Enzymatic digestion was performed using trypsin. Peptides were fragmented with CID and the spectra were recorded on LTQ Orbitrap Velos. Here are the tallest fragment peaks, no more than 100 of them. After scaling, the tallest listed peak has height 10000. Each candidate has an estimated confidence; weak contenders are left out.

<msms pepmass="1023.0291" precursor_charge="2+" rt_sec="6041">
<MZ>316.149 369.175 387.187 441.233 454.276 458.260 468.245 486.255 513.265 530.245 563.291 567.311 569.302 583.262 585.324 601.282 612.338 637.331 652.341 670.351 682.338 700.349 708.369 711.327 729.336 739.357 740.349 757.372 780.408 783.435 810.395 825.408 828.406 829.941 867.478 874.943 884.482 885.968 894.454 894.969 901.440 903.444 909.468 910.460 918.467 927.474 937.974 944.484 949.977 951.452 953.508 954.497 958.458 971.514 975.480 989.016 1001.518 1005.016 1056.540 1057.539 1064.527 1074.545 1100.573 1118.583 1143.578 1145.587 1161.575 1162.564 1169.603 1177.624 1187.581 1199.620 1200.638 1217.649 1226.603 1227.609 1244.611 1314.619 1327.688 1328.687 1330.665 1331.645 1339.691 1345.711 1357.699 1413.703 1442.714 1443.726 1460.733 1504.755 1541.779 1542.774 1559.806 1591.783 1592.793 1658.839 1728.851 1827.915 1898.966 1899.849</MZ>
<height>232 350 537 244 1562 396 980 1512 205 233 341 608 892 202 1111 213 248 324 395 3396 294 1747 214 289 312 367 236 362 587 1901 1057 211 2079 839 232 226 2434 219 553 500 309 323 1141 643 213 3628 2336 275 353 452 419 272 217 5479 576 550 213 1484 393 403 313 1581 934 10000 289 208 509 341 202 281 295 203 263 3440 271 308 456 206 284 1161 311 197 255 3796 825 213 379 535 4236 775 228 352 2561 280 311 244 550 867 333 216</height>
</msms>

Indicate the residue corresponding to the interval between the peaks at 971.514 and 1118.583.
Delta = 147.069; match: phenylalanine (F) (residue mass 147.068).

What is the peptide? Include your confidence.
AVSEVVDQVFSTITDHVAK 99%

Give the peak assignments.
1118.58,y_10
971.51,y_9
1460.73,y_13
1345.71,y_12
927.47,b_9
1217.65,y_11
670.35,y_6
1559.81,y_14
884.48,y_8
937.97,y_17(2+)
828.41,b_8
783.44,y_7
700.35,b_7
1074.55,b_10
454.28,y_4
486.26,b_5
1328.69,y_12-NH3
909.47,b_9-H2O
585.32,b_6
810.40,b_8-H2O
468.25,b_5-H2O
1100.57,y_10-H2O
569.30,y_5
1827.92,b_17
829.94,y_15(2+)
1357.70,b_13-H2O
567.31,b_6-H2O
780.41,y_14(2+)
894.45,y_16(2+)
1728.85,b_16
387.19,b_4
1443.73,y_13-H2O isotope
1161.58,b_11
1244.61,b_12-H2O
953.51,y_9-H2O
1057.54,b_10-H2O isotope
458.26,a_5
652.34,y_6-H2O
1056.54,b_10-H2O
1442.71,y_13-H2O
949.98,b_18(2+)
1542.77,y_14-NH3
369.18,b_4-H2O
1592.79,b_15 isotope
682.34,b_7-H2O
1327.69,y_12-H2O
1591.78,b_15
316.15,VSE internal
1541.78,y_14-H2O